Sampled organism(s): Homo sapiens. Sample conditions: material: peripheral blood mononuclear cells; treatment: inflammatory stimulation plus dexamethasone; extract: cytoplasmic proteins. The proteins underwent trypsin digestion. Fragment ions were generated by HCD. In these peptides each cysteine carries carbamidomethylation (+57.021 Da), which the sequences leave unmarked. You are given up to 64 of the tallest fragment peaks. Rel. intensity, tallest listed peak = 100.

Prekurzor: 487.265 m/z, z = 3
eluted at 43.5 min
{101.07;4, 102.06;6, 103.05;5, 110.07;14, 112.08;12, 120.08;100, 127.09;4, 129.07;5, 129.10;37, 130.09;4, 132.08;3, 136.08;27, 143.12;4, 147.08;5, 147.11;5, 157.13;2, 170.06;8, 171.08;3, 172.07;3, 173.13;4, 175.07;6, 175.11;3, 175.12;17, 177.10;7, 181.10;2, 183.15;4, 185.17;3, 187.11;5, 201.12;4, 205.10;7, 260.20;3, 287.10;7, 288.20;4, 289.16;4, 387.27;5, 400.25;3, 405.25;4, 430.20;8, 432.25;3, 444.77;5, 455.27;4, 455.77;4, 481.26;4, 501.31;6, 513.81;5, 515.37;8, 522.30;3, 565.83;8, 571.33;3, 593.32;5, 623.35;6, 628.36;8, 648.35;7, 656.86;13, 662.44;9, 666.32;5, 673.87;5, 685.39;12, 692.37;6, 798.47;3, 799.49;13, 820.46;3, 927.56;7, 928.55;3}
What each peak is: y1+ +R 175.12; y2+ +L 288.20; y3+ +V 387.27; y4+ +K 515.37; y5+ +F 662.44; y6+ +H 799.49; y6++ 400.25; y7+ +Q 927.56; y8++ +V 513.81; y9++ +D 571.33; y10++ +N 628.36; y11++ +G 656.86; b2+ +FG 205.10; y7-NH3++ 455.77; y11-NH3++ 648.35; a2+ 177.10; precursor-H2O+++ 481.26; int(GN) 172.07; int(GND) 287.10; imm Q 101.07; imm H 110.07; imm F 120.08
Peptide: FGNDVQHFKVLR - 99%
Modifications: none; Monoisotopic mass: 1458.7732 Da; Backbone bonds with an ion: 11 of 11; Protein: Growth factor receptor-bound protein 2 (GRB2, P62993); Measured neutral mass: 1458.773 Da; Order not fixed by the main ion series: none